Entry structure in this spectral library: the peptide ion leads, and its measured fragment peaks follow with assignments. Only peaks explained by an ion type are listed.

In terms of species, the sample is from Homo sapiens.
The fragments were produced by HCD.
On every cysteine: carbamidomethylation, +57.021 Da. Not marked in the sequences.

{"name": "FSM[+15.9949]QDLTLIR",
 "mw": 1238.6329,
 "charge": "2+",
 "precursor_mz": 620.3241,
 "masses": [120.081,175.119,207.114,235.075,235.107,276.101,288.202,363.134,364.137,391.126,401.287,494.762,502.334,503.273,514.793,546.791,607.219,611.324,615.421,730.446,841.487,858.505,941.539,1005.545,1092.574],
 "heights": [53,49,24,8,12,7,32,6,8,6,35,11,52,40,9,13,7,13,69,93,25,100,23,22,10],
 "assignment": ["imm F","y1","a2","internal-SM[+15.9949]","b2","internal-M[+15.9949]Q","y2","internal-SM[+15.9949]Q","b3-H2O","internal-M[+15.9949]QD","y3","y8-NH3 2+","y4","y8 2+","y9-CH4SO 2+","y9 2+","b5-H2O","precursor-H2O 2+","y5","y6","y7-NH3","y7","y8-CH4SO","y8","y9"]}
Certainty: very high

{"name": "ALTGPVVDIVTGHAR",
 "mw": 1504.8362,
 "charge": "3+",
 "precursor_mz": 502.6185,
 "masses": [157.133,175.118,185.128,254.149,296.196,314.168,320.680,325.189,411.222,440.237,541.284,582.323,640.351,735.393,753.435,868.462,967.534],
 "heights": [66,16,53,9,11,7,7,8,12,38,91,18,53,13,50,100,69],
 "assignment": ["a2","y1","b2","internal-GPV","internal-PVV","internal-VVD","y6 2+","b4-H2O","internal-PVVD","y4","y5","y11 2+","y6","b8-H2O","y7","y8","y9"]}
Certainty: very high